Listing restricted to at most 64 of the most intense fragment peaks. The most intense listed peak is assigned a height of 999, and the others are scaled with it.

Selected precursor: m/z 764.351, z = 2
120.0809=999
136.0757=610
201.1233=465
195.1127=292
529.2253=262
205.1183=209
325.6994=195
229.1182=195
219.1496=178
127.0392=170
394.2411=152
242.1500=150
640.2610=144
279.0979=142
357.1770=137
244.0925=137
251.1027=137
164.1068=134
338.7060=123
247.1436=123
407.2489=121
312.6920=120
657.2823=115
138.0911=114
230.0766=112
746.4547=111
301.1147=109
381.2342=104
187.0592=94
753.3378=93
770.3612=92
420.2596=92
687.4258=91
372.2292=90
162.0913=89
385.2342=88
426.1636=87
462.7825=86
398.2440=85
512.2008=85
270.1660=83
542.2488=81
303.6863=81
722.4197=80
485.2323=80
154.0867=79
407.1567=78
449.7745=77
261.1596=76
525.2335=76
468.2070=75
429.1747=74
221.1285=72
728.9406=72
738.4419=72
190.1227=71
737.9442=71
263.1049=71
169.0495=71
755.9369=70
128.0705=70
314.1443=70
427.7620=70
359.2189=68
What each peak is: y2 (205.1183), b2 (229.1182), b5 (529.2253), b6 (657.2823), b7 (770.3612), b5-NH3 (512.2008), b6-NH3 (640.2610), b7-NH3 (753.3378), a2 (201.1233), DNA internal (301.1147), NAQ internal (314.1443), LQD internal (357.1770), QDY internal (407.1567), DYF internal (426.1636), DNAQ internal (429.1747), QLQD internal (485.2323), DYFV internal (525.2335), imm. F (120.0809), imm. Y (136.0757)
Ranked matches: {"DIDNAQLQDYFVS": "75%", "something unlisted": "25%"}
Neutral mass: 1526.687 Da

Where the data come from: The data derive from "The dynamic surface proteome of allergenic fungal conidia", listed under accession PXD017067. Digestion of the proteins employed trypsin. The experiment used Q Exactive as its mass spectrometer.